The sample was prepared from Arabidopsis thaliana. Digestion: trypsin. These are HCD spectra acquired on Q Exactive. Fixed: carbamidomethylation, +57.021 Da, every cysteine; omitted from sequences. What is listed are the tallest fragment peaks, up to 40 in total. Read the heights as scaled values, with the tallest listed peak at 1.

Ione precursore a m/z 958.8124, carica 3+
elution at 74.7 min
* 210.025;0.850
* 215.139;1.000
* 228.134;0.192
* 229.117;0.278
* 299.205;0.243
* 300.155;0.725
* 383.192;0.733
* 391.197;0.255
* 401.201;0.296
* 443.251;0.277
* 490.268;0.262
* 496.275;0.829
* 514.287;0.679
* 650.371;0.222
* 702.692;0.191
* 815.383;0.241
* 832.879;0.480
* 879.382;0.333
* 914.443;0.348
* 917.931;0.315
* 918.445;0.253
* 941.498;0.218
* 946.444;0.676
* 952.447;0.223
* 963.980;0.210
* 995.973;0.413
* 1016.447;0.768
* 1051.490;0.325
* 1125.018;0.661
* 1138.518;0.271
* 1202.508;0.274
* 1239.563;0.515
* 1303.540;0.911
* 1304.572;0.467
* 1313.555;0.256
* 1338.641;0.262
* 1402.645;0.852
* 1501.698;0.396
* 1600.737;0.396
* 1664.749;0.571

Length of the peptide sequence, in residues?
Peptide length = 27 residues.

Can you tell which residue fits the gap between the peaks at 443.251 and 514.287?
Difference 71.036, in line with alanine (A) (residue mass 71.037).

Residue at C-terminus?
Lysine, i.e. K.

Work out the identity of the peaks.
879.382 [y8+], 1016.447 [y9+ +H], 1202.508 [y11+ +AD], 1303.540 [y12+ +T], 1402.645 [y13+ +V], 1501.698 [y14+ +V], 1664.749 [y15+ +Y], 832.879 [y15++], 917.931 [y17++ +GI], 946.444 [y18++ +G], 995.973 [y19++ +V], 215.139 [b2+ +TI], 443.251 [b4+ +LD], 514.287 [b5+ +A], 815.383 [y8-CH4SO+], 952.447 [y9-CH4SO+], 1239.563 [y12-CH4SO+], 914.443 [y18-CH4SO++], 963.980 [y19-CH4SO++], 1051.490 [y20-NH3++], 496.275 [b5-H2O+], 228.134 [int QV], 229.117 [int LD], 300.155 [int LDA], 391.197 [int GGIY]

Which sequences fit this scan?
1. TILDAIEQVGGIYVVTADHGNAEDM(ox)VK, probability 99%

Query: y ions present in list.
y8, y9, y11, y12, y13, y14, y15, y17, y18 and y19.

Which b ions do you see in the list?
b2, b4 and b5.

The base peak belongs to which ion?
The signal at m/z 215.139 corresponds to b2+, namely the first 2 residues (TI), charge 1+.